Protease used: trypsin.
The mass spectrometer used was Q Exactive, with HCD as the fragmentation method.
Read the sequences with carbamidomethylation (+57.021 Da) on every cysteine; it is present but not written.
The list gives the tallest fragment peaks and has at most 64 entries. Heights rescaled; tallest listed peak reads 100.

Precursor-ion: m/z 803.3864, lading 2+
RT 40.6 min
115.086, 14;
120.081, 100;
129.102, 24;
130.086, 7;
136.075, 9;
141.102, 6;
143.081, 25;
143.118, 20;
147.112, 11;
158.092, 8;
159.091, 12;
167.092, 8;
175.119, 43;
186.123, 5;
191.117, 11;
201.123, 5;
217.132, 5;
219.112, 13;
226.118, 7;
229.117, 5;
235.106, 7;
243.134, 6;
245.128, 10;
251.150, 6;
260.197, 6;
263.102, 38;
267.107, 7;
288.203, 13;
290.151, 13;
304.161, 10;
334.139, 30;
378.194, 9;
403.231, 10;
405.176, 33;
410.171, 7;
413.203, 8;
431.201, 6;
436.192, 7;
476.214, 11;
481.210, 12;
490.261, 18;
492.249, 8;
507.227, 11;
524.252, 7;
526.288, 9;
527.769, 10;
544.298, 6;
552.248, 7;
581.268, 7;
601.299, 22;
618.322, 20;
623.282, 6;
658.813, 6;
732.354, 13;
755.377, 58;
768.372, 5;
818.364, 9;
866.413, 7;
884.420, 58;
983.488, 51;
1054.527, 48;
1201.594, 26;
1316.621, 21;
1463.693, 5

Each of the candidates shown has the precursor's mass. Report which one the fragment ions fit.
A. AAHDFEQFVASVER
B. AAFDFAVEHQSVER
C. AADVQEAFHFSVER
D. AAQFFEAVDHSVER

AAFDFAVEHQSVER, labeled B.

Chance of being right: 99%
Peak assignments:
y1	175.12
y2	304.16
y3	403.23
y4	490.26
y5	618.32
y6	755.38
y7	884.42
y8	983.49
y8^2	492.25
y9	1054.53
y9^2	527.77
y10	1201.59
y10^2	601.30
y11	1316.62
y11^2	658.81
y12	1463.69
y12^2	732.35
b2	143.08
b3	290.15
b4	405.18
b5	552.25
b6	623.28
y1-NH3	158.09
y7-H2O	866.41
a2	115.09
a5	524.25
AF-CO internal	191.12
VE-CO internal	201.12
AF internal	219.11
VE internal	229.12
FD-CO internal	235.11
FD internal	263.10
EH internal	267.11
AFD internal	334.14
FDF internal	410.17
AFDF internal	481.21
immonium F	120.08